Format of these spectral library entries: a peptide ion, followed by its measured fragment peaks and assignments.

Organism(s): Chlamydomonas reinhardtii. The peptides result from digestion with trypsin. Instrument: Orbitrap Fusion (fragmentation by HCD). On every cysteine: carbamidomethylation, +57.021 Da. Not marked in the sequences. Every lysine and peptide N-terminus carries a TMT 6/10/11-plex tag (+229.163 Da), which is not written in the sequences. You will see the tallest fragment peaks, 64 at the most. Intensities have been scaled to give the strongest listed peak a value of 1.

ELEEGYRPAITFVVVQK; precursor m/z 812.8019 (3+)
```text
• {120.08, 0.082} Imm-F
• {136.08, 0.088} Imm-Y
• {173.48, 0.280}
• {175.12, 0.079}
• {230.17, 0.342} whole tag
• {248.18, 0.139}
• {272.13, 0.066}
• {298.70, 0.089}
• {359.21, 0.152} b1
• {376.27, 0.308} y1
• {472.30, 0.063} b2
• {473.33, 0.062}
• {499.35, 0.112}
• {504.34, 0.255} y2
• {553.79, 0.246} b7^2
• {601.34, 0.116} b3
• {603.40, 0.217} y3
• {695.47, 0.284}
• {702.48, 0.243} y4
• {730.38, 0.167} b4
• {731.40, 0.064}
• {744.90, 0.060} b11^2
• {787.41, 0.074} b5
• {791.07, 0.064}
• {797.80, 0.089}
• {801.55, 0.135} y5
• {804.44, 0.088}
• {806.79, 0.150} precursor-H2O^3
• {808.12, 0.080}
• {818.43, 0.146} b12^2
• {826.45, 0.134}
• {827.44, 0.071}
• {854.01, 0.282} y13^2
• {854.50, 0.180}
• {867.97, 0.250} b13^2
• {917.50, 0.445} b14^2
• {918.52, 0.259} y14^2
• {948.61, 0.091} y6
• {950.60, 0.093}
• {963.43, 0.083}
• {967.04, 0.223} b15^2
• {968.59, 0.068}
• {983.05, 0.153} y15^2
• {1017.53, 0.104}
• {1018.02, 0.097}
• {1031.07, 0.125} b16^2
• {1031.57, 0.269} b16^2 isotope
• {1039.60, 0.213} y16^2
• {1049.65, 0.117} y7
• {1089.54, 0.157} b7-NH3
• {1090.56, 0.067}
• {1099.54, 0.059}
• {1104.11, 0.087}
• {1106.58, 0.061} b7
• {1131.12, 0.071}
• {1131.50, 0.220}
• {1132.12, 0.097}
• {1132.57, 0.071}
• {1133.13, 0.106}
• {1133.61, 0.102}
• {1140.14, 1.000}
• {1222.51, 0.105}
• {1330.83, 0.212} y10
• {1929.93, 0.102}
```
How sure: 99%

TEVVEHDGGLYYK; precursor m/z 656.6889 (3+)
```text
• {110.07, 0.417} Imm-H
• {136.08, 0.046} Imm-Y
• {173.47, 0.063}
• {230.17, 0.142} whole tag
• {248.18, 0.032}
• {253.09, 0.101} HD internal
• {267.11, 0.032} EH internal
• {367.14, 0.039} HDGG internal
• {376.28, 0.334} y1
• {382.14, 0.046} EHD internal
• {439.75, 0.027}
• {448.75, 0.058}
• {460.26, 0.134} b2
• {462.75, 0.253} b6^2
• {484.28, 0.080}
• {511.26, 0.037} b7-H2O^2
• {520.27, 0.528} b7^2
• {531.34, 0.043} a3
• {538.34, 0.030}
• {539.34, 0.590} y2
• {539.77, 0.027} b8-H2O^2
• {548.78, 0.313} b8^2
• {554.28, 0.032}
• {559.33, 0.348} b3
• {563.29, 0.081}
• {568.28, 0.094} b9-H2O^2
• {576.78, 0.039}
• {577.29, 0.968} b9^2
• {582.31, 0.026} y8-H2O^2
• {591.31, 0.133} y8^2
• {610.83, 0.051}
• {616.34, 0.058}
• {619.84, 0.294}
• {623.85, 0.027}
• {624.83, 0.043} b10-H2O^2
• {630.40, 0.031} a4
• {633.83, 0.296} b10^2
• {635.00, 0.045}
• {647.33, 0.025} y9-NH3^2
• {650.68, 0.110} precursor-H2O^3
• {658.40, 0.440} b4
• {701.37, 0.083}
• {702.40, 0.838} y3
• {715.37, 0.091} b11^2
• {759.45, 0.112} a5
• {786.44, 0.050}
• {787.44, 1.000} b5
• {815.49, 0.186} y4
• {872.51, 0.218} y5
• {898.46, 0.030}
• {905.97, 0.053}
• {906.47, 0.069}
• {907.47, 0.087}
• {924.51, 0.052}
• {928.51, 0.029}
• {929.53, 0.558} y6
• {1026.54, 0.032} y7-H2O
• {1039.52, 0.027} b7
• {1044.56, 0.487} y7
• {1153.58, 0.033} b9
• {1154.57, 0.036}
• {1156.56, 0.036}
• {1157.55, 0.054}
• {1181.63, 0.047} y8
```
How sure: 99%

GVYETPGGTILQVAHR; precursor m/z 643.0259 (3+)
```text
• {102.06, 0.032} Imm-E
• {136.08, 0.041} Imm-Y
• {155.08, 0.063} PG internal
• {175.12, 0.145} y1
• {187.14, 0.027}
• {212.10, 0.095} PGG internal
• {230.17, 0.038} whole tag
• {242.15, 0.034} LQ internal
• {285.16, 0.057}
• {287.19, 0.029} b1
• {295.14, 0.181}
• {297.16, 0.038} y5-NH3^2
• {312.18, 0.093} y2
• {313.15, 0.121} TPGG internal
• {358.27, 0.049} a2
• {362.22, 0.036} y6^2
• {367.21, 0.028}
• {376.28, 0.031}
• {381.20, 0.029}
• {383.22, 0.203} y3
• {386.26, 0.186} b2
• {390.21, 0.031}
• {408.23, 0.045}
• {426.24, 0.032} PGGTI internal
• {433.30, 0.029}
• {482.28, 0.263} y4
• {521.33, 0.046} a3
• {523.28, 0.029}
• {528.27, 0.031}
• {537.28, 0.056}
• {546.28, 0.048}
• {549.32, 0.317} b3
• {565.83, 0.063} y11-H2O^2
• {574.83, 0.205} y11^2
• {579.82, 0.049}
• {592.33, 0.036}
• {593.32, 0.102} y5-NH3
• {610.34, 0.501} y5
• {650.37, 0.111} a4
• {677.37, 0.036}
• {678.37, 0.865} b4
• {706.40, 0.061} y6-NH3
• {707.40, 0.028}
• {723.43, 0.820} y6
• {735.39, 0.152}
• {751.42, 0.203} a5
• {761.40, 0.167} b5-H2O
• {778.42, 0.034}
• {779.42, 1.000} b5
• {836.51, 0.285} y7
• {933.49, 0.062} b7
• {937.56, 0.106} y8
• {990.51, 0.107} b8
• {994.58, 0.138} y9
• {1033.59, 0.039} y10-H2O
• {1034.59, 0.041} y10-H2O isotope
• {1047.54, 0.046}
• {1051.60, 0.320} y10
• {1063.57, 0.037} a9
• {1073.55, 0.173} b9-H2O
• {1091.56, 0.228} b9
• {1130.64, 0.048} y11-H2O
• {1148.66, 0.295} y11
• {1204.64, 0.072} b10
```
How sure: 99%

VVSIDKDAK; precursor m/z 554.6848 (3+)
```text
• {173.15, 0.026}
• {173.47, 0.031}
• {175.12, 0.027}
• {176.16, 0.021}
• {230.11, 0.019}
• {230.17, 0.225} whole tag
• {262.15, 0.015}
• {301.24, 0.062} a1
• {329.24, 0.113} b1
• {376.27, 0.064} y1
• {428.31, 0.058} b2
• {447.31, 0.186} y2
• {459.80, 0.026}
• {460.30, 0.270} y4^2
• {515.34, 0.032} b3
• {517.81, 0.027} y5^2
• {531.33, 0.015}
• {536.34, 0.208}
• {537.81, 0.026}
• {539.34, 0.015}
• {540.34, 0.020}
• {544.34, 0.014}
• {545.33, 0.015}
• {546.33, 0.022}
• {548.68, 0.031} precursor-H2O^3
• {549.02, 0.039} precursor-H2O^3 isotope
• {562.34, 0.033} y3
• {574.36, 0.015} y6^2
• {587.33, 0.023}
• {608.37, 0.177} b7^2
• {617.87, 0.094} y7^2
• {628.42, 0.017} b4
• {643.89, 0.018} b8^2
• {652.90, 0.042}
• {667.41, 0.220} y8^2
• {677.41, 0.016}
• {680.88, 0.015}
• {716.94, 0.124}
• {743.45, 0.180} b5
• {745.46, 0.109}
• {752.46, 0.047}
• {752.96, 0.626}
• {754.47, 1.000}
• {762.47, 0.021}
• {764.48, 0.016}
• {765.48, 0.033}
• {768.97, 0.016}
• {770.49, 0.027}
• {887.51, 0.014}
• {951.56, 0.025}
• {952.54, 0.021}
• {1058.61, 0.020}
• {1060.62, 0.015}
• {1061.62, 0.036}
• {1071.67, 0.036}
• {1077.61, 0.015}
• {1080.62, 0.023}
• {1176.68, 0.019}
• {1179.69, 0.040}
• {1278.76, 0.015}
• {1335.79, 0.015}
• {1347.78, 0.059}
• {1351.81, 0.036}
• {1353.80, 0.072}
```
How sure: 99%

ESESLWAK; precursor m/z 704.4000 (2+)
```text
• {110.07, 0.120}
• {120.08, 0.131}
• {136.08, 0.341}
• {147.08, 0.093}
• {173.15, 0.093}
• {173.46, 0.114}
• {173.48, 0.134}
• {175.12, 0.206}
• {230.17, 0.845} whole tag
• {248.18, 0.159}
• {331.22, 0.133} a1
• {338.19, 0.097}
• {343.25, 0.106}
• {359.22, 0.169} b1
• {376.28, 0.557} y1
• {447.31, 0.233} y2
• {463.31, 0.231}
• {473.33, 0.106}
• {575.29, 0.130} b3
• {619.38, 0.113}
• {633.40, 0.220} y3
• {651.34, 0.109}
• {659.43, 0.347}
• {662.32, 0.193} b4
• {664.37, 0.092}
• {672.39, 0.090}
• {673.37, 0.169}
• {675.37, 0.183}
• {682.39, 0.088}
• {688.37, 0.112}
• {689.89, 0.102}
• {695.39, 0.250} precursor-H2O^2
• {717.45, 0.100}
• {721.41, 0.125}
• {775.41, 0.301} b5
• {789.42, 0.100}
• {792.44, 0.193}
• {805.43, 0.129}
• {833.51, 0.195} y5
• {846.45, 0.104}
• {862.41, 0.388}
• {863.45, 0.117}
• {876.46, 0.093}
• {893.44, 0.088}
• {907.48, 0.112}
• {949.54, 0.094}
• {961.48, 0.259} b6
• {962.51, 0.116}
• {966.49, 0.099}
• {975.47, 0.329}
• {994.49, 0.127}
• {1005.55, 0.120}
• {1032.54, 0.221} b7
• {1035.53, 0.176}
• {1049.59, 0.222} y7
• {1050.55, 0.117}
• {1106.57, 0.096}
• {1178.63, 0.214}
• {1233.65, 0.093}
• {1234.64, 0.107}
• {1249.66, 0.200}
• {1250.66, 0.715}
• {1252.68, 0.591}
• {1253.68, 1.000}
```
How sure: 99%